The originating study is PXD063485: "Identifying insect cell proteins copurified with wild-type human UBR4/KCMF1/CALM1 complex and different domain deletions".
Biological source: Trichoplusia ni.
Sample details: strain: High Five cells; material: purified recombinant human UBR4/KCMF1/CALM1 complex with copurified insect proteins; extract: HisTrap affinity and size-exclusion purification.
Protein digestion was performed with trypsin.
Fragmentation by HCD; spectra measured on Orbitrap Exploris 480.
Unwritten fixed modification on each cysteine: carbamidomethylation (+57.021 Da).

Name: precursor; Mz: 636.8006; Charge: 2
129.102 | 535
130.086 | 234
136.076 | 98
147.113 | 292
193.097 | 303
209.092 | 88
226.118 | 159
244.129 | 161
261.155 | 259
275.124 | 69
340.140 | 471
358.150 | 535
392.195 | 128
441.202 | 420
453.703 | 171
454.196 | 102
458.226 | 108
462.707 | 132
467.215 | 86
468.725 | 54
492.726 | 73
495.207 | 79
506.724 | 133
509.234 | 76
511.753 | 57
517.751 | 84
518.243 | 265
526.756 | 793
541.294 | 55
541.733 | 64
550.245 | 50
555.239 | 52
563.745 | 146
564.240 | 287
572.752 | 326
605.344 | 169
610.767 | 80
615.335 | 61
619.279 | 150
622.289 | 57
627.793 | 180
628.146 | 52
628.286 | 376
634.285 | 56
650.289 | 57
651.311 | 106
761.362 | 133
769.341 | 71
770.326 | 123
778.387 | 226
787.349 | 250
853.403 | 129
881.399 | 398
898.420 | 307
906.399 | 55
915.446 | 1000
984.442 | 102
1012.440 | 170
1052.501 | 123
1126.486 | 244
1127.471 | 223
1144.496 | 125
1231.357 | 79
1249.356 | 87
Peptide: GYHHRTEMNK (secure, 99%)
Theoretical neutral mass: 1271.5829 Da
Taxon: Trichoplusia ni
Identified fragments: y1 +K = 147.113, y2 +N = 261.155, y3 +M = 392.195, y5 +TE = 622.289, y6 +R = 778.387, y7 +H = 915.446, y7++ = 458.226, y8 +H = 1052.501, y8++ = 526.756, b3 +GYH = 358.150, b4 +H = 495.207, b5 +R = 651.311, b7 +TE = 881.399, b7++ = 441.202, b8 +M = 1012.440, b8++ = 506.724, b9 +N = 1126.486, b9++ = 563.745, y1-H2O = 129.102, y1-NH3 = 130.086, y2-NH3 = 244.129, y6-NH3 = 761.362, y7-NH3 = 898.420, y8-H2O++ = 517.751, y8-NH3++ = 518.243, b3-H2O = 340.140, b5-NH3 = 634.285, a2 = 193.097, a4 = 467.215, a7 = 853.403, a8 = 984.442, precursor-H2O++ = 627.793, precursor-NH3++ = 628.286, int(HH) = 275.124, imm. Y = 136.076